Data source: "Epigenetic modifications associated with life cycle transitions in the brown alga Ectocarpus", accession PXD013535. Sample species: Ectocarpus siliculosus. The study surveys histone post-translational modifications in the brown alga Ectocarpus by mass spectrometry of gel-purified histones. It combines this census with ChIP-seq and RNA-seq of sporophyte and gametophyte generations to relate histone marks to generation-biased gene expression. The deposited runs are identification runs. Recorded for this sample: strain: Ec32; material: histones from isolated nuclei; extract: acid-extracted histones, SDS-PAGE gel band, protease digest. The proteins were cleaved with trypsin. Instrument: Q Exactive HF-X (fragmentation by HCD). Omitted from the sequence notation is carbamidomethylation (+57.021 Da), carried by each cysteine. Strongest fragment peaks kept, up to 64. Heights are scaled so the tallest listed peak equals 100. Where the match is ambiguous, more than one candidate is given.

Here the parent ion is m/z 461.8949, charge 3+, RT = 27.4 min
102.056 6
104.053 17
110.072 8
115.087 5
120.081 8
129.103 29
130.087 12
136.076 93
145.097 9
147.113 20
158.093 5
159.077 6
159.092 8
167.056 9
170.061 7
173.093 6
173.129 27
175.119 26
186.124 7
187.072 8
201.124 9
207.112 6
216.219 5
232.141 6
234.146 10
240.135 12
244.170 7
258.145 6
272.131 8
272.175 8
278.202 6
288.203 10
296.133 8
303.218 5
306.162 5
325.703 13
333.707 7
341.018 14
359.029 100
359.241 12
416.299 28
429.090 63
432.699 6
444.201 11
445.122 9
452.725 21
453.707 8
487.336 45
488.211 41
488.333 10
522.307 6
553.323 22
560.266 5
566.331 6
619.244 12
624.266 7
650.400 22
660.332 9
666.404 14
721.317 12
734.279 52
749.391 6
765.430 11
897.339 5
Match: TRDDMDYALRK (confident)
Modifications: none
Calculated mass: 1382.6612 Da
Cleavages seen: 7 of 10
Protein match: RRM domain-containing protein (Esi_0000_0324, D8LB97)
Position in protein: 160-170
Taxon: Ectocarpus siliculosus
Measured neutral mass: 1382.663 Da
Order not fixed by the main ion series: T1-D4
Fragment assignments: immonium M = 104.053, y1-H2O = 129.103, y1-NH3 = 130.087, immonium Y = 136.076, y1 = 147.113, y4++ = 244.170, y2 = 303.218, y5++ = 325.703, y3 = 416.299, y4 = 487.336, b4 = 488.211, y5 = 650.400, b6 = 734.279, y6 = 765.430, b7 = 897.339